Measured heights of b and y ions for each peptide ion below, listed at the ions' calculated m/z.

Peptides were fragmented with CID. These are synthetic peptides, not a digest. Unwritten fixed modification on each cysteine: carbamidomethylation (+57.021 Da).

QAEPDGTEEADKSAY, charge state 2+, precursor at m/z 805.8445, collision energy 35
• m/z=253.118; I=40; annotation=y2
• m/z=329.146; I=230; annotation=b3
• m/z=340.150; I=60; annotation=y3
• m/z=426.198; I=30; annotation=b4
• m/z=468.245; I=160; annotation=y4
• m/z=507.225; I=200; annotation=y9++
• m/z=541.225; I=50; annotation=b5
• m/z=583.272; I=200; annotation=y5
• m/z=593.249; I=20; annotation=y11++
• m/z=598.247; I=80; annotation=b6
• m/z=636.273; I=60; annotation=b12++
• m/z=641.775; I=880; annotation=y12++
• m/z=654.309; I=280; annotation=y6
• m/z=679.789; I=130; annotation=b13++
• m/z=699.294; I=90; annotation=b7
• m/z=706.297; I=580; annotation=y13++
• m/z=715.307; I=1000; annotation=b14++
• m/z=741.815; I=60; annotation=y14++
• m/z=783.352; I=330; annotation=y7
• m/z=828.337; I=60; annotation=b8
• m/z=912.395; I=180; annotation=y8
• m/z=957.380; I=110; annotation=b9
• m/z=1013.442; I=70; annotation=y9
• m/z=1028.417; I=70; annotation=b10
• m/z=1070.464; I=320; annotation=y10
• m/z=1143.444; I=130; annotation=b11
• m/z=1185.491; I=10; annotation=y11
• m/z=1271.539; I=100; annotation=b12
• m/z=1282.543; I=710; annotation=y12
• m/z=1358.571; I=40; annotation=b13
• m/z=1411.586; I=140; annotation=y13
• m/z=1429.608; I=20; annotation=b14

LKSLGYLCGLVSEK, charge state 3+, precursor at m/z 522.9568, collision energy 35
• m/z=242.186; I=60; annotation=b2
• m/z=276.155; I=20; annotation=y2
• m/z=316.684; I=30; annotation=y6++
• m/z=329.218; I=20; annotation=b3
• m/z=331.697; I=20; annotation=b6++
• m/z=388.239; I=370; annotation=b7++
• m/z=396.700; I=10; annotation=y7++
• m/z=442.302; I=90; annotation=b4
• m/z=453.242; I=560; annotation=y8++
• m/z=462.256; I=420; annotation=y4
• m/z=468.255; I=160; annotation=b8++
• m/z=496.765; I=60; annotation=b9++
• m/z=499.324; I=70; annotation=b5
• m/z=534.773; I=60; annotation=y9++
• m/z=553.307; I=70; annotation=b10++
• m/z=563.284; I=90; annotation=y10++
• m/z=575.340; I=140; annotation=y5
• m/z=602.842; I=70; annotation=b11++
• m/z=619.826; I=20; annotation=y11++
• m/z=632.361; I=1000; annotation=y6
• m/z=646.358; I=30; annotation=b12++
• m/z=662.387; I=500; annotation=b6
• m/z=663.342; I=440; annotation=y12++
• m/z=710.879; I=50; annotation=b13++
• m/z=727.390; I=70; annotation=y13++
• m/z=775.471; I=320; annotation=b7
• m/z=792.392; I=780; annotation=y7
• m/z=905.476; I=70; annotation=y8
• m/z=935.502; I=30; annotation=b8
• m/z=992.523; I=30; annotation=b9

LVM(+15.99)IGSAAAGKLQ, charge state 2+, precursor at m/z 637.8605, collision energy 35
• m/z=213.160; I=30; annotation=b2
• m/z=260.160; I=250; annotation=y2
• m/z=360.195; I=380; annotation=b3
• m/z=373.214; I=30; annotation=y8++
• m/z=388.255; I=240; annotation=y3
• m/z=445.277; I=1000; annotation=y4
• m/z=458.267; I=30; annotation=y10++
• m/z=473.279; I=170; annotation=b4
• m/z=508.284; I=130; annotation=b11++
• m/z=516.314; I=620; annotation=y5
• m/z=530.301; I=180; annotation=b5
• m/z=531.784; I=660; annotation=y11++
• m/z=564.826; I=300; annotation=b12++
• m/z=581.318; I=150; annotation=y12++
• m/z=587.351; I=790; annotation=y6
• m/z=617.333; I=300; annotation=b6
• m/z=658.388; I=320; annotation=y7
• m/z=688.370; I=400; annotation=b7
• m/z=745.420; I=330; annotation=y8
• m/z=759.407; I=440; annotation=b8
• m/z=802.442; I=710; annotation=y9
• m/z=830.444; I=690; annotation=b9
• m/z=887.466; I=240; annotation=b10
• m/z=915.526; I=360; annotation=y10
• m/z=1015.560; I=440; annotation=b11
• m/z=1062.561; I=180; annotation=y11
• m/z=1128.645; I=860; annotation=b12

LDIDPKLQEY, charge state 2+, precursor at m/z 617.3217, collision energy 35
• m/z=182.081; I=70; annotation=y1
• m/z=229.118; I=250; annotation=b2
• m/z=311.124; I=90; annotation=y2
• m/z=342.202; I=100; annotation=b3
• m/z=389.211; I=70; annotation=y6++
• m/z=439.182; I=80; annotation=y3
• m/z=457.229; I=560; annotation=b4
• m/z=462.263; I=40; annotation=b8++
• m/z=503.266; I=270; annotation=y8++
• m/z=526.785; I=550; annotation=b9++
• m/z=552.266; I=40; annotation=y4
• m/z=554.282; I=20; annotation=b5
• m/z=560.780; I=100; annotation=y9++
• m/z=680.361; I=20; annotation=y5
• m/z=682.377; I=30; annotation=b6
• m/z=777.414; I=1000; annotation=y6
• m/z=795.461; I=70; annotation=b7
• m/z=892.441; I=410; annotation=y7
• m/z=923.520; I=410; annotation=b8
• m/z=1005.525; I=260; annotation=y8
• m/z=1052.562; I=270; annotation=b9
• m/z=1120.552; I=90; annotation=y9

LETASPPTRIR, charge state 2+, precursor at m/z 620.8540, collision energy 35
• m/z=175.119; I=20; annotation=y1
• m/z=243.134; I=50; annotation=b2
• m/z=288.203; I=20; annotation=y2
• m/z=321.706; I=20; annotation=y5++
• m/z=344.182; I=40; annotation=b3
• m/z=370.232; I=260; annotation=y6++
• m/z=413.748; I=80; annotation=y7++
• m/z=415.219; I=10; annotation=b4
• m/z=444.304; I=10; annotation=y3
• m/z=449.267; I=50; annotation=y8++
• m/z=477.256; I=50; annotation=b9++
• m/z=499.791; I=1000; annotation=y9++
• m/z=502.251; I=50; annotation=b5
• m/z=533.798; I=10; annotation=b10++
• m/z=564.312; I=90; annotation=y10++
• m/z=599.304; I=270; annotation=b6
• m/z=642.405; I=40; annotation=y5
• m/z=739.457; I=220; annotation=y6
• m/z=826.489; I=60; annotation=y7
• m/z=897.526; I=20; annotation=y8
• m/z=953.505; I=40; annotation=b9
• m/z=998.574; I=30; annotation=y9
• m/z=1066.589; I=120; annotation=b10